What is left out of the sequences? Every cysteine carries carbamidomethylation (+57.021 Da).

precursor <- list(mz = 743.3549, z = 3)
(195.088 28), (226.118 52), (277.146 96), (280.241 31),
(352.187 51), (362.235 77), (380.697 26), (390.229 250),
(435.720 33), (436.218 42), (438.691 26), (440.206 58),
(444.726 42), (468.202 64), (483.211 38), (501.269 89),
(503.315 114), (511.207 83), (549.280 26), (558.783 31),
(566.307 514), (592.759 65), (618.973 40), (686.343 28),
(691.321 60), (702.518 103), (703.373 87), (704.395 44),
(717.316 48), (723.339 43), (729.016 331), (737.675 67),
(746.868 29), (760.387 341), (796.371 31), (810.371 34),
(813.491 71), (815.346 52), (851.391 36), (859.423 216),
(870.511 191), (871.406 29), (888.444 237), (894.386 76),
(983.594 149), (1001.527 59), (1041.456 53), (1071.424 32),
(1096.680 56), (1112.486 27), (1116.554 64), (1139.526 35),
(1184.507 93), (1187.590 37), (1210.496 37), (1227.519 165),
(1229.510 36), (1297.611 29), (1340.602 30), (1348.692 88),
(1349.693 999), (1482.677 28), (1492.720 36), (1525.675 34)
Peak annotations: y4+ = 566.307 | y5++ = 352.187 | y6+ = 760.387 | y6++ = 380.697 | y7+ = 888.444 | y7++ = 444.726 | y8+ = 1001.527 | y8++ = 501.269 | y9+ = 1116.554 | y9++ = 558.783 | y10+ = 1187.590 | y13+ = 1492.720 | y13++ = 746.868 | y15++ = 859.423 | y16+++ = 618.973 | y18+++ = 691.321 | b4+ = 511.207 | b8+ = 894.386 | b9+ = 1041.456 | b10+ = 1112.486 | b11+ = 1227.519 | b12+ = 1340.602 | b14+ = 1525.675 | y4-NH3+ = 549.280 | y5-NH3+ = 686.343 | b8-H2O++ = 438.691 | b11-NH3+ = 1210.496 | a4+ = 483.211 | parent-NH3+++ = 737.675 | int GH = 195.088 | int PQ = 226.118
Assignment: (+43.01)-LGCHPQTGFADIQGHPFFR - almost certain, 99%
Modified residues: carbamylation on the N-terminus
Formula: C100H142N30O27S
Calculated mass: 2227.0381 Da
Mass error: +2.1 ppm
Matched intensity: 43%
From protein: Protein kinase C iota type (PRKCI, P41743)
Species: Homo sapiens
Precursor neutral mass: 2227.043 Da

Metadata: The material is from Homo sapiens. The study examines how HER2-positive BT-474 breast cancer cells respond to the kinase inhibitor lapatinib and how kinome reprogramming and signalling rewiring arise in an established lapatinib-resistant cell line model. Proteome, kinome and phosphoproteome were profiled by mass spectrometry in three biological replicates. Experimental condition: strain: BT-474; material: cultured breast cancer cells; extract: full proteome, hydrophilic strong anion exchange fractionation; fraction: 7. Enzyme: trypsin. Precursor fragmentation: HCD.